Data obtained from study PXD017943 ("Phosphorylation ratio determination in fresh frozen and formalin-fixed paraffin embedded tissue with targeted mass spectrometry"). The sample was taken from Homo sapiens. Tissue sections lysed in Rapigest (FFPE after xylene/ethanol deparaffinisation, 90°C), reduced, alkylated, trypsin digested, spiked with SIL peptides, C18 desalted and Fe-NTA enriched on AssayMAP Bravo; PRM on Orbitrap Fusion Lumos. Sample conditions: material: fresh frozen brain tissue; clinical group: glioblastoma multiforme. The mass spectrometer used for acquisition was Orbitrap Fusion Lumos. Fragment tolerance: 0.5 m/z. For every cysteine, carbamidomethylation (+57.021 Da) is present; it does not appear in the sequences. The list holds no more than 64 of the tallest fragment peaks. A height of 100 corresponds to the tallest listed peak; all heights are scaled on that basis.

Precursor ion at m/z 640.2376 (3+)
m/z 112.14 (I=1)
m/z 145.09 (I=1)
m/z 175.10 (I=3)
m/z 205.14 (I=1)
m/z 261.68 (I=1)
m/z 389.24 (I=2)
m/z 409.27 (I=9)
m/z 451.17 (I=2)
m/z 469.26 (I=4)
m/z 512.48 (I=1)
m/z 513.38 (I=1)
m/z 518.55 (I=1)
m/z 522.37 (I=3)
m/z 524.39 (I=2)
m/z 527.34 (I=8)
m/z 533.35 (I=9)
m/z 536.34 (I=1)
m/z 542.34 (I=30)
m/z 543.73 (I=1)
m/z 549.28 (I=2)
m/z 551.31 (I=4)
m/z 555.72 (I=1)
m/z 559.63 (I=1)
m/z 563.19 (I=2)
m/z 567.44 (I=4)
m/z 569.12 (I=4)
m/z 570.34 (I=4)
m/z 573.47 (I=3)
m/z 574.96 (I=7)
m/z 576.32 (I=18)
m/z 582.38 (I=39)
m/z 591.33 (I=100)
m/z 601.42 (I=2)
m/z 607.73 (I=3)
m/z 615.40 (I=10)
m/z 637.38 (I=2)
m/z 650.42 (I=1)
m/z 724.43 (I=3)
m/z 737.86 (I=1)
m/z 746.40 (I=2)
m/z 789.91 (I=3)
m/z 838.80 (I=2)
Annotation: 175.10: y1 +R, 409.27: y3 +PH, 522.37: y4 +L, 637.38: y5 +D, 724.43: y6 +S, 533.35: b10++, 582.38: b16+++, 591.33: y11-H3PO4++, 838.80: y15-H3PO4++, 615.40: y16-H2O+++, 542.34: b6-H3PO4, 576.32: b16-H2O+++
Call: GSS(ph)DGRGSDS(ph)ESDLPHR
Reliability: less likely, 35%
Not ruled out: GSS(ph)DGRGS(ph)DSESDLPHR (less likely, 35%); GSSDGRGS(ph)DS(ph)ESDLPHR (less likely, 15%)
Protein match: LIM and calponin homology domains-containing protein 1 (LIMCH1, Q9UPQ0); Location: 224-240; Precursor neutral mass: 1917.691 Da